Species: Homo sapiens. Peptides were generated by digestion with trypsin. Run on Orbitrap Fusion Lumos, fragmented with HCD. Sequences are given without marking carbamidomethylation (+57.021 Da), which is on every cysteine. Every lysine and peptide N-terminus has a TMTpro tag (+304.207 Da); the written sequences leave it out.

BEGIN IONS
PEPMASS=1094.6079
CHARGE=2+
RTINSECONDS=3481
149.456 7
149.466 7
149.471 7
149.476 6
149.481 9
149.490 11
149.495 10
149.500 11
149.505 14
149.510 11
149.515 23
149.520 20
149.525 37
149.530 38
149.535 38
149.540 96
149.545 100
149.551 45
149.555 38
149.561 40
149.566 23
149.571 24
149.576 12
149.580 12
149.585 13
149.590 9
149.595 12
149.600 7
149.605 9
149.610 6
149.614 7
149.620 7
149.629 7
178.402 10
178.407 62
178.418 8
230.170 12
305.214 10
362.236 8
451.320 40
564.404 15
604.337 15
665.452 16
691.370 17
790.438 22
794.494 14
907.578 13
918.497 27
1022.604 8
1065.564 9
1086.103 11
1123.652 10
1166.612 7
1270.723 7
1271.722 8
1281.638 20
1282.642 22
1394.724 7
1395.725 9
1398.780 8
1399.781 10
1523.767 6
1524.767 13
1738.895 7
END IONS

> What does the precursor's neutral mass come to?
Taking the proton mass 1.00728 off the m/z and then multiplying by 2 gives 2187.201 Da.

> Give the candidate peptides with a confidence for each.
GGGQSVQFTDIETLK [almost certain]

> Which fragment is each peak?
451.32 y1+, 564.40 y2+, 665.45 y3+, 794.49 y4+, 907.58 y5+, 1022.60 y6+, 1123.65 y7+, 1270.72 y8+, 1398.78 y9+, 362.24 b1+, 604.34 b4+, 691.37 b5+, 790.44 b6+, 918.50 b7+, 1065.56 b8+, 1166.61 b9+, 1281.64 b10+, 1394.72 b11+, 1523.77 b12+, 1086.10 precursor-NH3++, 305.21 cleaved tag, 1271.72 y8+ iso1, 1282.64 b10+ iso1, 1395.73 b11+ iso1, 1399.78 y9+ iso1